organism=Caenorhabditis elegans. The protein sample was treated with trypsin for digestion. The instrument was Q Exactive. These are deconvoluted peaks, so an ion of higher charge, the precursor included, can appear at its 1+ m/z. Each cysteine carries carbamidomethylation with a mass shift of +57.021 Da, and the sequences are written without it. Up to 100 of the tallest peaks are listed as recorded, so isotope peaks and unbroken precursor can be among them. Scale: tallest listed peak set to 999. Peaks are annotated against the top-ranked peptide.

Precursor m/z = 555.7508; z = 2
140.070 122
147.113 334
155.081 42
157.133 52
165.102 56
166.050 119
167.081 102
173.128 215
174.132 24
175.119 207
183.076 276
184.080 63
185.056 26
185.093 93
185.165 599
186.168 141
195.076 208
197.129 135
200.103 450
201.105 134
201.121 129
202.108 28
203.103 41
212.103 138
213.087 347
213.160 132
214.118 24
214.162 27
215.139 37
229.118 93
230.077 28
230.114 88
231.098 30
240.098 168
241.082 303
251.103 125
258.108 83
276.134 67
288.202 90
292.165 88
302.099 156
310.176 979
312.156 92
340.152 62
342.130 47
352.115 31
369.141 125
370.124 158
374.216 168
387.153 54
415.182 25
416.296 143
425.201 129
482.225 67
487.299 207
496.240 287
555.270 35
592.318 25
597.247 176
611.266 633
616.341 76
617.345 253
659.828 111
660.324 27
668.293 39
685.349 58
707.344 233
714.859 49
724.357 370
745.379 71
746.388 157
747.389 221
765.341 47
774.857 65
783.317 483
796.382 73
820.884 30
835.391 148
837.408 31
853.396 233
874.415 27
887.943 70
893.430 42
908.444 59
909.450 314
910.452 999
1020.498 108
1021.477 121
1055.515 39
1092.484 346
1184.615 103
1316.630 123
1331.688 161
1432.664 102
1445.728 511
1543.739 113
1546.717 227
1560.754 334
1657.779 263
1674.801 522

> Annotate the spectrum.
y1	147.113
y2	310.176
y3	425.201
y4	496.240
y5	611.266
y6	724.357
y7	853.396
b2	258.108
b3	387.153
y2-H2O	292.165
y7-H2O	835.391
b2-H2O	240.098
b2-NH3	241.082
b3-H2O	369.141
b3-NH3	370.124
b4-H2O	482.225
b5-H2O	597.247
b6-H2O	668.293
b7-H2O	783.317
a2	230.114
int DAD	302.099
int IDAD	415.182

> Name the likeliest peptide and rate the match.
QEEIDADYK
How sure: 99%

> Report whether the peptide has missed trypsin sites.
Zero missed sites.

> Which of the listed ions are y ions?
y1, y2, y3, y4, y5, y6 and y7.

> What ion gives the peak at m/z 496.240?
m/z 496.240 is y4: the last 4 residues (ADYK), charge 1+.